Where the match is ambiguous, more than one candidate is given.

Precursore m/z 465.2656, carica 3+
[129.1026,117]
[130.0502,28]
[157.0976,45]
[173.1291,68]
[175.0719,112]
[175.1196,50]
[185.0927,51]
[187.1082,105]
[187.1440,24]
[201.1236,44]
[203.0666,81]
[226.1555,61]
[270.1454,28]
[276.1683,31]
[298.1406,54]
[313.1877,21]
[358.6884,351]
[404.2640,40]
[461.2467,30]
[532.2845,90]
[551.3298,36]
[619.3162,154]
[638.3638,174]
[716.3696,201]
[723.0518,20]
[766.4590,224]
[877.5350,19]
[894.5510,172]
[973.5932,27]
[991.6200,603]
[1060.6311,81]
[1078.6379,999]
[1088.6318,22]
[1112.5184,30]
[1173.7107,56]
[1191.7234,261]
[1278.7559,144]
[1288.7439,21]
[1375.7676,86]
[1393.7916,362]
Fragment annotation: {"y_1 +R": 175.1196, "y_2 +T": 276.1683, "y_3 +K": 404.2640, "y_4 +F": 551.3298, "y_5 +S": 638.3638, "y_6 +K": 766.4590, "y_7 +K": 894.5510, "y_9 +SP": 1078.6379, "y_10 +I": 1191.7234, "y_11 +S": 1278.7559, "b_2 +DS": 203.0666, "y_7-NH3": 877.5350, "y_8-H2O": 973.5932, "y_9-H2O": 1060.6311, "y_10-H2O": 1173.7107, "b_3-H2O": 298.1406, "a_2": 175.0719, "precursor": 1393.7916, "internal-SP-CO": 157.0976, "internal-SI-CO": 173.1291, "internal-SP": 185.0927, "internal-SI": 201.1236, "internal-PK": 226.1555, "internal-SPK": 313.1877}
Ranked matches:
1) DSISPKKSFKTR, secure, 99%
Chemical formula: C61H104N18O19
Precursor mass error: +1.8 ppm
Neutral mass: 1392.775 Da

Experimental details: Source species: Homo sapiens. Conditions of this sample: extract: MHC class I immunoprecipitated peptides. Measurement was carried out with no protease digestion. Instrument = orbitrap.